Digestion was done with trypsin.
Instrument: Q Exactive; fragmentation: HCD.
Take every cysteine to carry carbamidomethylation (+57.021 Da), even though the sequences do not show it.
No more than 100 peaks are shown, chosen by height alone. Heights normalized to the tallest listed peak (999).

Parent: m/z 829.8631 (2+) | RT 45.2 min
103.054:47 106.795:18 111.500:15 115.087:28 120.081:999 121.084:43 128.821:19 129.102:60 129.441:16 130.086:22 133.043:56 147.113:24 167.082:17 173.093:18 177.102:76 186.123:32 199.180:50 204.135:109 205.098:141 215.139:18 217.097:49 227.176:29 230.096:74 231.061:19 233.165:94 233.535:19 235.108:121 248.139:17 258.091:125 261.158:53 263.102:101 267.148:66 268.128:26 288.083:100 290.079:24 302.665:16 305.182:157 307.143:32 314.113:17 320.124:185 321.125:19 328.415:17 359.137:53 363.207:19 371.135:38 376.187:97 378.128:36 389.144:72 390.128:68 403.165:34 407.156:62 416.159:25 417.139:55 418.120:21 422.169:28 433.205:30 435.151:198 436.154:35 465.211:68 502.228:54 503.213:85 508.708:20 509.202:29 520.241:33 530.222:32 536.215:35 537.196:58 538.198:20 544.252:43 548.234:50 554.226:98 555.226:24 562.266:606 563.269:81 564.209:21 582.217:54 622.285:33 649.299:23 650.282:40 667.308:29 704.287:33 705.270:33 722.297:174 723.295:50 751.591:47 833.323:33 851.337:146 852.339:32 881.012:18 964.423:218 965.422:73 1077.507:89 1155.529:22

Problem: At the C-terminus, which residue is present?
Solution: It is lysine (K).

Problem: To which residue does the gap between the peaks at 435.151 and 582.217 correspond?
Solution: Observed difference: 147.066. Matching residue: phenylalanine (F). Residue mass: 147.068.

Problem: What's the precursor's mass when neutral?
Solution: Taking the proton mass 1.00728 off the m/z and then multiplying by 2 gives 1657.712 Da.

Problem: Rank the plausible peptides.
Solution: FGDDFLLECPCTGK (confidence 99%)

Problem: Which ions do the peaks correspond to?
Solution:
147.11 → y1+ +K
204.14 → y2+ +G
305.18 → y3+ +T
465.21 → y4+ +C
562.27 → y5+ +P
722.30 → y6+ +C
851.34 → y7+ +E
964.42 → y8+ +L
1077.51 → y9+ +L
205.10 → b2+ +FG
320.12 → b3+ +D
435.15 → b4+ +D
582.22 → b5+ +F
129.10 → y1-H2O+
130.09 → y1-NH3+
186.12 → y2-H2O+
544.25 → y5-H2O+
704.29 → y6-H2O+
705.27 → y6-NH3+
833.32 → y7-H2O+
417.14 → b4-H2O+
564.21 → b5-H2O+
177.10 → a2+
407.16 → a4+
554.23 → a5+
199.18 → internal LL-CO
227.18 → internal LL
230.10 → internal CP-CO
231.06 → internal DD
233.17 → internal FL-CO
235.11 → internal DF-CO
258.09 → internal CP
261.16 → internal FL
263.10 → internal DF
288.08 → internal GDD
290.08 → internal EC
359.14 → internal PCT
376.19 → internal DFL
378.13 → internal DDF
403.17 → internal LEC
416.16 → internal PCTG
418.12 → internal CPC
120.08 → imm. F
133.04 → imm. C(cam)
121.08 → imm. F 13C
321.13 → b3+ 13C
436.15 → b4+ 13C
555.23 → a5+ 13C
563.27 → y5+ 13C
723.30 → y6+ 13C
852.34 → y7+ 13C
965.42 → y8+ 13C

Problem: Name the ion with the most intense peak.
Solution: That's imm. F at m/z 120.081, in other words the immonium ion of phenylalanine.